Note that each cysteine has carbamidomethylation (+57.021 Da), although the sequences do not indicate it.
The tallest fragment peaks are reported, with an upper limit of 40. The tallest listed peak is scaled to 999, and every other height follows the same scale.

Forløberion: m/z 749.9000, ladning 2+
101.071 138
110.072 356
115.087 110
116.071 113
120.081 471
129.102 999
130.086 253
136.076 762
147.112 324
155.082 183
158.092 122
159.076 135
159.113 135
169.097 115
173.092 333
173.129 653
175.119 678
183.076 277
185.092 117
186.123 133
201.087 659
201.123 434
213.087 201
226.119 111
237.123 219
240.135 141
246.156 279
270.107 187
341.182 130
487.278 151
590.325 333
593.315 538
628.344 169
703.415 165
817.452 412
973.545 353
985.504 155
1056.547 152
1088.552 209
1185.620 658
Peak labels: y(1)+ +R 175.119 | y(2)+ +A 246.156 | y(5)+ +SKE 590.325 | y(6)+ +I 703.415 | y(7)+ +N 817.452 | y(9)+ +GV 973.545 | y(9)++ 487.278 | y(11)+ +PD 1185.620 | y(11)++ 593.315 | b(2)+ +EA 201.087 | y(1)-NH3+ 158.092 | b(2)-H2O+ 183.076 | a(2)+ 173.092 | int. IS-CO 173.129 | int. PD-CO 185.092 | int. IS 201.123 | int. PD 213.087 | int. PDG 270.107
Plausible peptides:
1) EALPDGVNISKEAR (very strong)
Calculated mass: 1497.7787 Da
Intensity explained: 54%
Backbone bonds with an ion: 8 of 13
Protein: DNA polymerase epsilon subunit 3 (POLE3, Q9NRF9)
Protein's organism: Homo sapiens
Measured neutral mass: 1497.785 Da

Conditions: The analysed material came from Homo sapiens. Conditions of this sample: material: peripheral blood mononuclear cells; treatment: inflammatory stimulation; extract: nuclear proteins; method: Q Exactive LC-MS/MS. The protease here was trypsin. Fragmentation mode: HCD.